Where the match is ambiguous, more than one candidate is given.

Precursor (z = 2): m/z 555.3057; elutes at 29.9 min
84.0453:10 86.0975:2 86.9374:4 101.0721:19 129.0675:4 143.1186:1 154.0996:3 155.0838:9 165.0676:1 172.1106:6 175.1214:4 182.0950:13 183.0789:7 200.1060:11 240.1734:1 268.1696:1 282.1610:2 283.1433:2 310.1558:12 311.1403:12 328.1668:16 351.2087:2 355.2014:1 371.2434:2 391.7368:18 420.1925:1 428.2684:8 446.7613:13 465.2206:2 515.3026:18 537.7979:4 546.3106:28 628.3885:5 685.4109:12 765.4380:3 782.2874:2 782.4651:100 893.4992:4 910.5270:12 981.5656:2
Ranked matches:
1) QAQPGLSGPVR (99%)
Modified residues: none | Error: -1.9 ppm | Cleavages seen: 9 of 10 | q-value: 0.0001 | Residues the ladder does not order: P9-V10
What each peak is:
175.1214 y1
371.2434 y3
428.2684 y4
515.3026 y5
628.3885 y6
685.4109 y7
782.4651 y8
391.7368 y8++
910.5270 y9
981.5656 y10
200.1060 b2
328.1668 b3
765.4380 y8-NH3
893.4992 y9-NH3
446.7613 y9-H2O++
182.0950 b2-H2O
183.0789 b2-NH3
310.1558 b3-H2O
311.1403 b3-NH3
465.2206 b5-NH3
101.0721 a1
172.1106 a2
546.3106 prec-H2O++
155.0838 PG internal
268.1696 PGL internal
283.1433 QPG internal
355.2014 PGLS internal
84.0453 Q-NH3 immonium
86.0975 L/I immonium

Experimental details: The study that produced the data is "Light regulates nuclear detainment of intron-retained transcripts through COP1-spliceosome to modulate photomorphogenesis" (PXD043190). Source species: Arabidopsis thaliana. Sample details: genotype: DCS3 overexpression (HA tag); treatment: immunoprecipitation bait DCS3 (HA tag). The peptides result from digestion with trypsin. Instrument and fragmentation method: Orbitrap Fusion, HCD.